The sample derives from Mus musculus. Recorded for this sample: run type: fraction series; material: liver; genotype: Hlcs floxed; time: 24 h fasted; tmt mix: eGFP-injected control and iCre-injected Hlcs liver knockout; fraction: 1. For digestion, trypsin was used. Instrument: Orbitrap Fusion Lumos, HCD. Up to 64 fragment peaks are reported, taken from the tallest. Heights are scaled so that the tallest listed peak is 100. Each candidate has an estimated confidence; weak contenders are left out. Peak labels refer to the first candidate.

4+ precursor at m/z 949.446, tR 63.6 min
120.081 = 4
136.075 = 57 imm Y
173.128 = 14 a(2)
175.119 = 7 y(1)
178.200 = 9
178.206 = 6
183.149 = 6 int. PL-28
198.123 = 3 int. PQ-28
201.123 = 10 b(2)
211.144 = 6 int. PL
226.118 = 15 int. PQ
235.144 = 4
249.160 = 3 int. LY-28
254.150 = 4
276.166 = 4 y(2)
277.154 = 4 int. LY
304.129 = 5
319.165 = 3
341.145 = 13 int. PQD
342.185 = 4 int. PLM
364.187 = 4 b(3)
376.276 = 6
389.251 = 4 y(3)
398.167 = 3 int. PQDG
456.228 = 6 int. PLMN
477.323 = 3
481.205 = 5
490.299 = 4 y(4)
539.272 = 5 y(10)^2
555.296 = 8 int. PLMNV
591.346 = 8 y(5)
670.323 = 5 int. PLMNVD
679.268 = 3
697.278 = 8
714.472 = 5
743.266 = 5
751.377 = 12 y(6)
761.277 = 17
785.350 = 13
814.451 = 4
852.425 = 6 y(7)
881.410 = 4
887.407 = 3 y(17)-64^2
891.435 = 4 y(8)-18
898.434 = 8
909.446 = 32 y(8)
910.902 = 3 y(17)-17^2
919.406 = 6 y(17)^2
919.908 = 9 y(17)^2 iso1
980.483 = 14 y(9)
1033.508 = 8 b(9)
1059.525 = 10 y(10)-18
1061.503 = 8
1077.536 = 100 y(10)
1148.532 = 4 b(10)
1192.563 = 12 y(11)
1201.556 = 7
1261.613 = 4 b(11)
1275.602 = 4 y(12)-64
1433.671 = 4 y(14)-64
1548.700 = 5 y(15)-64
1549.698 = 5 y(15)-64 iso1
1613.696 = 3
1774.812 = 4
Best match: SLYPLMNVDDLYGTLYVPQDGTM[+15.9949]DPAGTC[+57.0215]TTLTR
Confidence: good, 95%
Mods: oxidation on M23 and carbamidomethylation on C29
Calculated mass: 3793.7525 Da
Bonds covered: 17 of 33
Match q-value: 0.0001
Protein match: Sarcosine dehydrogenase, mitochondrial (Sardh, Q99LB7)
Observed mass: 3793.755 Da